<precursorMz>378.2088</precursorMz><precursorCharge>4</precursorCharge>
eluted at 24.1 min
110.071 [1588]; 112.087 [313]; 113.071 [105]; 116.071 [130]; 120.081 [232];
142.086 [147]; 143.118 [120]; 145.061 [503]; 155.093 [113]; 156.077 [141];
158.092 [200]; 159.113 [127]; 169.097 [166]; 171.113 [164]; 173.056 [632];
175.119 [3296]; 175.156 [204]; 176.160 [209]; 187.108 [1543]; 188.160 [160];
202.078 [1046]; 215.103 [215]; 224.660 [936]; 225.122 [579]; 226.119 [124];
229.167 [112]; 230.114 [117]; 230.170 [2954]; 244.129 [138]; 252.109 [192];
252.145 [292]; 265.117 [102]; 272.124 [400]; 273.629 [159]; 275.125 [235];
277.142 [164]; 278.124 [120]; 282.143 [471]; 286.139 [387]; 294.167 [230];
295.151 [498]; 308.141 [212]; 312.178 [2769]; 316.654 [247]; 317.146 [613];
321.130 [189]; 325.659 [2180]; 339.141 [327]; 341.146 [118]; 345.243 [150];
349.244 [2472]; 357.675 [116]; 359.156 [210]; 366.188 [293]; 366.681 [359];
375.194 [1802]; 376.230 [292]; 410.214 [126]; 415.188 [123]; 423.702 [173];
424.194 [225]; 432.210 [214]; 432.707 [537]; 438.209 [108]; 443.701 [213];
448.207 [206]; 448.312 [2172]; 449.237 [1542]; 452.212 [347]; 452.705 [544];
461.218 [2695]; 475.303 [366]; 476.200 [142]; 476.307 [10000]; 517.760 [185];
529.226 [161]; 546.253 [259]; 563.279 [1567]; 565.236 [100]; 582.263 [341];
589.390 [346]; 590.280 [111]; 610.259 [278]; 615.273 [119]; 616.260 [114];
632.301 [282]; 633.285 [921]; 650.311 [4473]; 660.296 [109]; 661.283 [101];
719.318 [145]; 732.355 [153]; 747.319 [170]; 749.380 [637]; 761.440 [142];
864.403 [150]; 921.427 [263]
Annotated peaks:
175.119,y1 +R
312.178,y2 +H
449.237,y3 +H
225.122,y3^2+
563.279,y4 +N
282.143,y4^2+
650.311,y5 +S
325.659,y5^2+
749.380,y6 +V
375.194,y6^2+
864.403,y7 +D
432.707,y7^2+
921.427,y8 +G
461.218,y8^2+
517.760,y9^2+ +L
476.307,b2 +[TMT6plex]-FV
589.390,b3 +L
761.440,b5 +GD
158.092,y1-17
294.167,y2-18
295.151,y2-17
432.210,y3-17
546.253,y4-17
273.629,y4-17^2+
632.301,y5-18
633.285,y5-17
316.654,y5-18^2+
317.146,y5-17^2+
732.355,y6-17
366.188,y6-18^2+
366.681,y6-17^2+
423.702,y7-18^2+
424.194,y7-17^2+
452.212,y8-18^2+
452.705,y8-17^2+
349.244,a1
448.312,a2
143.118,int(LG-28)
145.061,int(GD-28)
159.113,int(VS-28)
169.097,int(VS-18)
171.113,int(LG)
173.056,int(GD)
187.108,int(VS)
215.103,int(DV)
252.109,int(NH)
272.124,int(GDV)
275.125,int(HH)
286.139,int(LGD)
321.130,int(SNH-18)
339.141,int(SNH)
359.156,int(GDVS)
438.209,int(VSNH)
476.200,int(SNHH)
110.071,imm. H
112.087,imm. R-17
120.081,imm. F
230.170,cleaved tag
Sequence: [TMT6plex]-FVLGDVSNHHR
Assignment confidence: firm
Could also be: none
Modified residues: a TMT 6/10/11-plex tag on the N-terminus; Chemical formula: C64[13C]4H105N20[15N]O18; Calculated monoisotopic mass: 1508.8051 Da; Share of listed intensity explained: 87%; Bonds covered: 9 of 10; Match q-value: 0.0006; Source protein: Polysaccharide biosynthesis protein (EU348_05115, A0A411DJQ9); Precursor neutral mass: 1508.806 Da; Residues the ladder does not order: F1-V2

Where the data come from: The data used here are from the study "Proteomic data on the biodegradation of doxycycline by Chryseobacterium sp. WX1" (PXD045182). Origin (species): Chryseobacterium sp. P567. Proteins were proteolysed with trypsin. Peptides were fragmented with HCD and the spectra were recorded on Orbitrap Exploris 480.